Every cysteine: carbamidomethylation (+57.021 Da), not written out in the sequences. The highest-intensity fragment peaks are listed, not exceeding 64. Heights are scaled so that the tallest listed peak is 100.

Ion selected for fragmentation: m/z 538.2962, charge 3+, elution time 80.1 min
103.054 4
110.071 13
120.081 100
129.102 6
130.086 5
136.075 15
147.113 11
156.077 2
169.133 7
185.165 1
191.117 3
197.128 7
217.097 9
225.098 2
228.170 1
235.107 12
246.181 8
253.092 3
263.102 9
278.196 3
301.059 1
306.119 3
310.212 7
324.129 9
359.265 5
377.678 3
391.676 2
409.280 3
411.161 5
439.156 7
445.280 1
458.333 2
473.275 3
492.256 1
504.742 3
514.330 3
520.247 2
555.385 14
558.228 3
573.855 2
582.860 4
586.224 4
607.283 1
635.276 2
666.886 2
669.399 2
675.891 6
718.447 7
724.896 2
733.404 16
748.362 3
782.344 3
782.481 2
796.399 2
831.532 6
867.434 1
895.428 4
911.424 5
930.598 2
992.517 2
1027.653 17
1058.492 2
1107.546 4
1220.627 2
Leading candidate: FDADHPVIYPVLVK, 99%
Calculated mass: 1611.8661 Da; Error: +0.4 ppm; Bond coverage: 12 of 13; Observed mass: 1611.867 Da; Order taken from the database: A3-D4
Labelled peaks:
103.054 4 unknown
110.071 13 imm(H)
120.081 100 imm(F)
129.102 6 y1-H2O
130.086 5 y1-NH3
136.075 15 imm(Y)
147.113 11 y1
156.077 2 unknown
169.133 7 internal-PV-CO
185.165 1 unknown
191.117 3 unknown
197.128 7 internal-PV
217.097 9 unknown
225.098 2 internal-DH-CO
228.170 1 y2-H2O
235.107 12 a2
246.181 8 y2
253.092 3 internal-DH
263.102 9 b2
278.196 3 y5^2
301.059 1 unknown
306.119 3 unknown
310.212 7 internal-PVI
324.129 9 internal-ADH
359.265 5 y3
377.678 3 unknown
391.676 2 b7^2
409.280 3 internal-PVLV
411.161 5 unknown
439.156 7 internal-DADH
445.280 1 unknown
458.333 2 y4
473.275 3 internal-PVIY
492.256 1 unknown
504.742 3 unknown
514.330 3 y9^2
520.247 2 unknown
555.385 14 y5
558.228 3 a5
573.855 2 unknown
582.860 4 y10^2
586.224 4 b5
607.283 1 unknown
635.276 2 unknown
666.886 2 y12-H2O^2
669.399 2 internal-PVIYPV
675.891 6 y12^2
718.447 7 y6
724.896 2 unknown
733.404 16 y13^2
748.362 3 unknown
782.344 3 b7
782.481 2 unknown
796.399 2 unknown
831.532 6 y7
867.434 1 a8
895.428 4 b8
911.424 5 unknown
930.598 2 y8
992.517 2 unknown
1027.653 17 y9
1058.492 2 b9
1107.546 4 unknown
1220.627 2 unknown

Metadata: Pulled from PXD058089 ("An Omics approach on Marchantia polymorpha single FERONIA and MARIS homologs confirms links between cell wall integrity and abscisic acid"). In terms of species, the sample is from Marchantia polymorpha. The sample: run type: fraction series; material: thallus with rhizoids; pooled conditions: Tak-1, Tak-2, Mpfer-1, Mpmri-1; extract: strong cation exchange fractionation; fraction: SCX fraction 8. The protease used was trypsin. MS instrument: Q Exactive Plus | fragmentation: HCD.